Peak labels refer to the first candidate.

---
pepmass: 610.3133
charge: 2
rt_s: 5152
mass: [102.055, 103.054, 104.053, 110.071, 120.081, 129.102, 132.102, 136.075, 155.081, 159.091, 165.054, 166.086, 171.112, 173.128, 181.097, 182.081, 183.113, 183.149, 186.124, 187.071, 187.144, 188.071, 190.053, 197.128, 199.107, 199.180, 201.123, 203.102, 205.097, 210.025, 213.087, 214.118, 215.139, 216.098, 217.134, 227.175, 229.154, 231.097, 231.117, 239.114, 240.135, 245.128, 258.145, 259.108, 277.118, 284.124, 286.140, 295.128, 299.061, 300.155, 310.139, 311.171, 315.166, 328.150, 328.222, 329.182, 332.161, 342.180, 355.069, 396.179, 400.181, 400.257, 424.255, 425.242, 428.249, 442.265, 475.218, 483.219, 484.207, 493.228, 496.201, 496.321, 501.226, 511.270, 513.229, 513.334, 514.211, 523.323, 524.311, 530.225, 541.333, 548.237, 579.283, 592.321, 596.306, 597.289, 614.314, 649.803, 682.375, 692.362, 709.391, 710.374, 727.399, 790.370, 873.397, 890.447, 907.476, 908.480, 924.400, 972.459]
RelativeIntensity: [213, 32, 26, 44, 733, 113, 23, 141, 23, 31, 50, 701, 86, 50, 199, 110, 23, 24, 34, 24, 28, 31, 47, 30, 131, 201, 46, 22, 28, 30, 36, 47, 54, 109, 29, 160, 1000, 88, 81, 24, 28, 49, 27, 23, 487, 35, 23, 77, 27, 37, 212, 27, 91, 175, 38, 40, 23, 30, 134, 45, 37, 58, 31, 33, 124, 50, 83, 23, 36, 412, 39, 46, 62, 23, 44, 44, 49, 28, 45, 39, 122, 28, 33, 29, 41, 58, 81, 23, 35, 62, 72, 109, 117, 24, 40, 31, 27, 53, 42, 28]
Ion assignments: 102.055 [Imm-E], 120.081 [Imm-F], 166.086 [y1], 171.112 [internal PT-CO], 181.097 [internal PT-H2O], 186.124 [internal NV-CO], 187.071 [internal GE], 187.144 [internal LT-CO], 197.128 [internal LT-H2O], 199.107 [internal PT], 199.180 [a2], 203.102 [internal TE-CO], 213.087 [internal TE-H2O], 214.118 [internal NV], 215.139 [internal LT], 216.098 [internal TN], 227.175 [b2], 231.097 [internal TE], 277.118 [y2-H2O], 284.124 [internal GEP], 286.140 [internal VGE], 295.128 [y2], 310.139 [internal EPT-H2O], 311.171 [internal LTN-H2O], 315.166 [internal TNV], 328.150 [internal EPT], 328.222 [b3], 329.182 [internal LTN], 396.179 [y3], 400.181 [internal NVGE], 424.255 [b4-H2O], 425.242 [b4-NH3], 428.249 [internal LTNV], 442.265 [b4], 475.218 [y4-H2O], 493.228 [y4], 523.323 [b5-H2O], 524.311 [b5-NH3], 541.333 [b5], 709.391 [b7-H2O], 710.374 [b7-NH3], 727.399 [b7]
Proposed peptide: ILTNVGEPTEF
Confidence in the match: 99%
Modified residues: none; Elemental formula: C55H86N12O19; Precursor error: -1.0 ppm; Intensity explained: 61%; Bonds covered: 8 of 10; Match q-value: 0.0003; Source protein: Prolyl endopeptidase-like (PREPL, Q4J6C6); Residues: 312-322; Protein's organism: Homo sapiens; Order taken from the database: G6-E7

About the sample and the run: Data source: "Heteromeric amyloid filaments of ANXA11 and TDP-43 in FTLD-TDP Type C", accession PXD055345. The biological material was derived from Homo sapiens. Sample conditions: material: prefrontal cortex, sarkosyl-insoluble filament extract; clinical group: FTLD-TDP type C; extract: sarkosyl-insoluble, chymotrypsin digest; fraction: 2. The protease here was chymotrypsin. Setup: Q Exactive Plus, HCD.